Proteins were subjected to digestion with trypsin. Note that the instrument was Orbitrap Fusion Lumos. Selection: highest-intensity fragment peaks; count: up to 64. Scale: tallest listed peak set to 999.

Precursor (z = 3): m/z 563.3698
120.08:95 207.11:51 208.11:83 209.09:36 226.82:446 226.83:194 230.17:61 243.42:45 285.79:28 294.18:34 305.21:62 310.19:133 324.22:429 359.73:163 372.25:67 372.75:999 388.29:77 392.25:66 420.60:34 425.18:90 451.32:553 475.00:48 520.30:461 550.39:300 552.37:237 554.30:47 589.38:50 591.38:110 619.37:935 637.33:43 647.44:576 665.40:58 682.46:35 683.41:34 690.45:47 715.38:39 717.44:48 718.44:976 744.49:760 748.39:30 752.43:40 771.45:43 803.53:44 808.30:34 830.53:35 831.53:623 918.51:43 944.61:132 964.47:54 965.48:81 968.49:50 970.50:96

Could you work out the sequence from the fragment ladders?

The precursor sits at m/z 563.3698 with charge 3+, so the neutral mass is 1687.088 Da.

Series: y; read from: C-terminus; start: water plus a proton (19.018):
y1 451.32: +432.30 = K(+304.21)
y2 550.39: +99.07 = V
y3 647.44: +97.05 = P
y4 744.49: +97.05 = P
From the last y ion to the whole peptide (MH+): 943.60 = a stretch that the mass alone does not identify

From a start of one proton (1.007), the b ions read from the N-terminal end:
b1 392.25: +391.24 = S with the terminal +304.21
b2 520.30: +128.05 = Q
b3 619.37: +99.07 = V
b4 718.44: +99.07 = V
b5 831.53: +113.09 = L/I
b6 944.61: +113.08 = L/I

The match is [+304.2071]-SQVVLLPPVK[+304.2071] (calculated mass 1687.089 Da). The masses do not tell L from I, so that choice is not read from the ladders.

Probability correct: 99%
Fragment annotation: 451.32 y1+ +K[+304.2071], 550.39 y2+ +V, 647.44 y3+ +P, 324.22 y3++, 744.49 y4+ +P, 372.75 y4++, 392.25 b1+ +[+304.2071]-S, 520.30 b2+ +Q, 619.37 b3+ +V, 718.44 b4+ +V, 831.53 b5+ +L, 944.61 b6+ +L, 591.38 a3+, 690.45 a4+, 803.53 a5+, 294.18 internal PPV, 305.21 tag ion